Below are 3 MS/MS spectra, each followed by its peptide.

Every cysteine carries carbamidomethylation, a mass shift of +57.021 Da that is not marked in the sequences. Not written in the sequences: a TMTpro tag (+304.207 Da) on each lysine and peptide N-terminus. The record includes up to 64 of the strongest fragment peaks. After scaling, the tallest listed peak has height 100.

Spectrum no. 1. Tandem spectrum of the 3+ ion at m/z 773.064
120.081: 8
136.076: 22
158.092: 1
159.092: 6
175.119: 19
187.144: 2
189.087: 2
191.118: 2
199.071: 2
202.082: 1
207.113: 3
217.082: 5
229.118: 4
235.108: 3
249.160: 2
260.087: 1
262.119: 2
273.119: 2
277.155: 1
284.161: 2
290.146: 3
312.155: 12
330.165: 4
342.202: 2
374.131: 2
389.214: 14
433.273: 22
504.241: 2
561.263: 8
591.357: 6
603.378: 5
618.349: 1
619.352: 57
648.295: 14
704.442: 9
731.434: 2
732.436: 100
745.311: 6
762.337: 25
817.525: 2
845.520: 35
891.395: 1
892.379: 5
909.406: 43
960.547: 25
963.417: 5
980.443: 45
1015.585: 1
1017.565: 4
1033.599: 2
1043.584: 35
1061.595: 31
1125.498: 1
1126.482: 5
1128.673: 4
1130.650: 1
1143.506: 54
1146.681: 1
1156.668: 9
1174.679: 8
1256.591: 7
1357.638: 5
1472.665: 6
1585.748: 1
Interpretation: QWLIDTLYAFNSGDVDR (99%)
Matched peaks: 732.44 b3; 619.35 b2; 1143.51 y10; 980.44 y9; 909.41 y8; 1043.58 b6-H2O; 845.52 b4; 1061.60 b6; 762.34 y7; 960.55 b5; 433.27 b1; 136.08 Y immonium; 175.12 y1; 389.21 y3; 648.30 y6; 312.16 internal IDT-H2O; 704.44 a3; 1156.67 b7-H2O; 1174.68 b7; 120.08 F immonium; 561.26 y5; 1256.59 y11; 745.31 y7-NH3; 159.09 W immonium; 591.36 a2; 1472.67 y13; 1126.48 y10-NH3; 892.38 y8-NH3; 217.08 internal DT; 1357.64 y12; 963.42 y9-NH3; 330.17 internal IDT; 229.12 internal ID; 207.11 internal YA-CO; 235.11 internal YA; 290.15 y2; 199.07 internal DT-H2O; 273.12 y2-NH3; 504.24 y4; 1033.60 a6; 262.12 internal FN; 817.53 a4; 249.16 internal LY-CO; 342.20 internal LID; 374.13 internal NSGD; 189.09 internal DT-CO; 202.08 internal NS; 1585.75 y14; 277.16 internal LY; 1146.68 a7; 260.09 internal SGD; 158.09 y1-NH3; 1125.50 y10-H2O; 891.40 y8-H2O

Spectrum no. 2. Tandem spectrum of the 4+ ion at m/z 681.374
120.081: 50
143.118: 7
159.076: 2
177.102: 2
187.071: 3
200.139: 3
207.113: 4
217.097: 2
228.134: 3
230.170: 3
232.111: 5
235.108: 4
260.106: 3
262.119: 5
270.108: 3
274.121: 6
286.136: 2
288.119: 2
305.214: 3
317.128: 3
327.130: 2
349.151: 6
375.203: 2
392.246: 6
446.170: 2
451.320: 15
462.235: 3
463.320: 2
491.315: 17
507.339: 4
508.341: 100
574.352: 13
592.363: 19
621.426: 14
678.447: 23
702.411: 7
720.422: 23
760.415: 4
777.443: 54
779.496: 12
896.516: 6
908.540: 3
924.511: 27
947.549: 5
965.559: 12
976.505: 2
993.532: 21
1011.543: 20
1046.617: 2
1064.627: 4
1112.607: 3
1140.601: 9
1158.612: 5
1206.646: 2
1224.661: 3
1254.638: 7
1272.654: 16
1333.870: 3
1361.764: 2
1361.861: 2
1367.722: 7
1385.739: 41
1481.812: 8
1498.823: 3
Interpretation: SVTQGFSFNILCVGETGIGK (99%)
Matched peaks: 508.34 y2; 777.44 b5; 120.08 F immonium; 1385.74 b10; 924.51 b6; 678.45 y4; 720.42 b4; 993.53 b7-H2O; 1011.54 b7; 592.36 b3; 491.32 b2; 1272.65 b9; 451.32 y1; 621.43 y3; 574.35 b3-H2O; 965.56 y7; 779.50 y5; 1140.60 b8-H2O; 702.41 b4-H2O; 1254.64 b9-H2O; 1367.72 b10-H2O; 349.15 internal SFN; 392.25 b1; 274.12 internal LC; 896.52 a6; 1158.61 b8; 262.12 internal FN; 232.11 internal CV-CO; 947.55 y7-H2O; 1064.63 y8; 207.11 internal FS-CO; 760.42 b5-NH3; 235.11 internal FS; 1224.66 y9; 200.14 internal NI-CO; 317.13 internal CVG; 260.11 internal CV; 228.13 internal NI; 1498.82 b11; 270.11 internal GET-H2O; 187.07 internal GE; 462.24 internal SFNI; 908.54 y6; 305.21 intact tag; 1206.65 y9-H2O; 375.20 internal FNI; 159.08 internal TG; 446.17 internal CVGE; 217.10 internal FS-H2O; 1046.62 y8-H2O; 288.12 internal GET; 463.32 a2

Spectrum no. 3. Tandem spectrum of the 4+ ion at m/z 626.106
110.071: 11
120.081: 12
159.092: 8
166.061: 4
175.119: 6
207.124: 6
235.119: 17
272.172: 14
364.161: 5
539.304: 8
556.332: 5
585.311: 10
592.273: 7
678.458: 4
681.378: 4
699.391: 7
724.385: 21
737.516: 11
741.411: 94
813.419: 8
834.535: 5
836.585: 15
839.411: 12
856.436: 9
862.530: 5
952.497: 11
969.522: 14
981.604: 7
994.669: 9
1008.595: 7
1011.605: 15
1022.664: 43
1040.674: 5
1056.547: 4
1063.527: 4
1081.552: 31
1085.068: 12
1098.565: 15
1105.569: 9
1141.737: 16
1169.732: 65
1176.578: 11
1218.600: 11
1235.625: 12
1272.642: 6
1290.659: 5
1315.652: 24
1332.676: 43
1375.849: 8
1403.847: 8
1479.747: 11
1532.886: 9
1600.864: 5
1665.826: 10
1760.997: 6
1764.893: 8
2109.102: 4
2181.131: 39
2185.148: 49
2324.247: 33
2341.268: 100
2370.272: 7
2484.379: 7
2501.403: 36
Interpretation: KVWFPHELDGQGARPR (99%)
Matched peaks: 741.41 y7; 1169.73 b4; 1022.66 b3; 1332.68 y12; 2501.40 p; 1315.65 y12-NH3; 724.39 y7-NH3; 235.12 internal PH; 1141.74 a4; 1098.57 y10; 836.59 b2; 272.17 y2; 969.52 y9; 120.08 F immonium; 1235.63 y11; 839.41 y8-NH3; 110.07 H immonium; 952.50 y9-NH3; 1479.75 y13; 1218.60 y11-NH3; 737.52 b1; 1665.83 y14; 1532.89 b7; 856.44 y8; 994.67 a3; 539.30 y5-NH3; 1403.85 b6; 1375.85 a6; 159.09 W immonium; 1764.89 y15; 592.27 internal PHELD; 1761.00 b9; 175.12 y1; 207.12 internal PH-CO; 556.33 y5; 364.16 internal PHE

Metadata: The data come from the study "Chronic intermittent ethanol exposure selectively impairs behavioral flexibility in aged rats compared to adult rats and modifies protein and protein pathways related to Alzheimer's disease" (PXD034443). This one is from Rattus norvegicus. The sample: material: hippocampus; time: aged (70 weeks old at start); tmt mix: ethanol gavage and water gavage rats; fraction: 5. Proteins were cut into peptides with trypsin. MS instrument: Q Exactive HF.